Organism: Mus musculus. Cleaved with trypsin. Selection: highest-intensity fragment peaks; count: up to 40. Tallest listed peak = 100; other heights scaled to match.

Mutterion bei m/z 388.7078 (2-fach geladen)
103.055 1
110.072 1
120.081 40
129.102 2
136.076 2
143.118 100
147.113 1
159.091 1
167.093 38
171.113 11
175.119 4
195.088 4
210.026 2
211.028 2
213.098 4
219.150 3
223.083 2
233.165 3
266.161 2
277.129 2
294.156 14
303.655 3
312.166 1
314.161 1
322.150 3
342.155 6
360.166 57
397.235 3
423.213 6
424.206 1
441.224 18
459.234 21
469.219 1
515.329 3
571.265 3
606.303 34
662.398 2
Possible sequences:
#1 VAKC[+57.0215]NGK [50%]
#2 something else [50%]
Measured neutral mass: 775.401 Da
Fragment assignments:
- y1-H2O, 129.102
- a2, 143.118
- y1, 147.113
- b2, 171.113
- y5(2+), 303.655
- b4-H2O, 441.224
- b4, 459.234
- y5, 606.303